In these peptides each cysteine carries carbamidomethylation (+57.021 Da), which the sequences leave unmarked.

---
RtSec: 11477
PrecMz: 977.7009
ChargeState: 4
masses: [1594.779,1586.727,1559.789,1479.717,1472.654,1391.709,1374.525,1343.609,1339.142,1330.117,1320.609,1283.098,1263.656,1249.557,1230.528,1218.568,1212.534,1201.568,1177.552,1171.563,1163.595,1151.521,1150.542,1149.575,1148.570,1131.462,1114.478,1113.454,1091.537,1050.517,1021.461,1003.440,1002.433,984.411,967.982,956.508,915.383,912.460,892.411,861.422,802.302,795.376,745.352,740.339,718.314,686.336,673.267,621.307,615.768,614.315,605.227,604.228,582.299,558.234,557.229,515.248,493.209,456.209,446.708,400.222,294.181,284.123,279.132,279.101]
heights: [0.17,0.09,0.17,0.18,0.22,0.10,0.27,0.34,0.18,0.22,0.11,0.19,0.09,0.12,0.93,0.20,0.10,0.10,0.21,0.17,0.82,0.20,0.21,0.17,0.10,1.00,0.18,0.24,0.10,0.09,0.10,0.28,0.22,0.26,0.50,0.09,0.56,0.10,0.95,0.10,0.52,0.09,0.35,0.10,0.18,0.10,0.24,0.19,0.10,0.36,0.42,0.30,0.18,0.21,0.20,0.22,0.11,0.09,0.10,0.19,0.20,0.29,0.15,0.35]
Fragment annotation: y2 = 279.101; y8 = 892.411; y8²⁺ = 446.708; y9 = 1021.461; y11 = 1249.557; y12 = 1320.609; y24²⁺ = 1339.142; b5 = 558.234; b6 = 673.267; b7 = 802.302; b8 = 915.383; b9 = 1002.433; b10 = 1131.462; b11 = 1230.528; b11²⁺ = 615.768; b12 = 1343.609; b13 = 1472.654; b14 = 1586.727; y9-H2O = 1003.440; y24-H2O²⁺ = 1330.117; b9-H2O = 984.411; b10-H2O = 1113.454; b10-H2O²⁺ = 557.229; b11-H2O = 1212.534; internal PSSK = 400.222; internal PSSKD = 515.248; internal PSSKDV = 614.315
Peptide matches:
1) HSGFEDELSEVLENQSSQAELKEAVEEPSSKDVME as its M+1 isotope | moderate
2) HSGFEDELSEVLENQSSQ[Deamidated]AELKEAVEEPSSKDVME | very weak
3) HSGFEDELSEVLEN[Deamidated]QSSQAELKEAVEEPSSKDVME | very weak
4) HSGFEDELSEVLENQ[Deamidated]SSQAELKEAVEEPSSKDVME | very weak
Protein: Chromogranin-A (CHGA, P10645) | Neutral mass: 3906.774 Da (M+1 peak)

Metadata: Sample source (organism): Homo sapiens. Colon mucosal biopsies from gastrointestinal healthy rheumatoid arthritis patients were analysed by label-free proteomics to look for inflammatory bowel disease-related changes. This submission holds only the 11 rheumatoid arthritis patients, each biopsy run in technical triplicate; ulcerative colitis and control samples were deposited separately. Recorded for this sample: material: colon mucosa biopsy; clinical group: rheumatoid arthritis, gastrointestinal healthy; method: label-free LC-MS/MS, Q Exactive Plus, positive DDA. For these spectra the fragmentation method was HCD.